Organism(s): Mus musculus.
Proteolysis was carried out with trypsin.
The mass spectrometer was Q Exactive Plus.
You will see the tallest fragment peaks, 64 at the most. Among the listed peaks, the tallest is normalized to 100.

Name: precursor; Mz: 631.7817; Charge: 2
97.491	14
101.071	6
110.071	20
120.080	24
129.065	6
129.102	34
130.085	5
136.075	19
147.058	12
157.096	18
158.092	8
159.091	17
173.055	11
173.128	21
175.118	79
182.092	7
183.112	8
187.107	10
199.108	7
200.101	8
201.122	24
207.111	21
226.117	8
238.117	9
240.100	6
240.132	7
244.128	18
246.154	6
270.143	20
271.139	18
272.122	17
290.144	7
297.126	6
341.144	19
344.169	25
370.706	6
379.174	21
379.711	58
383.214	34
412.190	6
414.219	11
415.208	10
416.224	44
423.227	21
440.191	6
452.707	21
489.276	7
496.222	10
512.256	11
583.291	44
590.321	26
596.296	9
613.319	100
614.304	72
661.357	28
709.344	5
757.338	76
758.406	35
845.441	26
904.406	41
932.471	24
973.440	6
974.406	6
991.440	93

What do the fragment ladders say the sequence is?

The neutral mass is 1261.549 Da for the 2+ precursor at m/z 631.7817.

From the C-terminus, the y series, with water plus one proton (19.018) as its origin:
y1 175.118: +156.100 = R
y2 246.154: +71.036 = A
y3 383.214: +137.060 = H
y4 512.256: +129.042 = E
y5 583.291: +71.035 = A
y? 757.338: +174.047 = tentatively S + S
y? 904.406: +147.068 = F
y? 991.440: +87.034 = S
From the final y ion to the whole peptide (MH+): 271.12 = tentatively D + R, order unknown

b ladder, read from the N-terminal end, beginning with a proton (1.007):
b2 173.055: +172.048 = tentatively D + G, order unknown
b3 272.122: +99.067 = V

Partial sequence: {172.048}VSF{174.047}AEHAR.

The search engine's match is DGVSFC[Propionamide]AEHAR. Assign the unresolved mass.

Gap 172.048 -> DG (172.048)
Gap 174.047 -> C[Propionamide] (174.046)
Peptide mass: 1261.551 Da (calculated).

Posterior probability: 90%
Identified fragments:
110.071,Imm-H
120.080,Imm-F
129.102,int(GV-CO)
157.096,int(GV)
158.092,y(1)-NH3+
173.055,b(2)+
175.118,y(1)+
187.107,int(VS)
244.128,a(3)+
246.154,y(2)+
272.122,b(3)+
341.144,b(4)-H2O+
379.174,y(6)++
383.214,y(3)+
452.707,y(7)++
496.222,y(8)++
512.256,y(4)+
583.291,y(5)+
757.338,y(6)+
904.406,y(7)+
974.406,y(8)-NH3+
991.440,y(8)+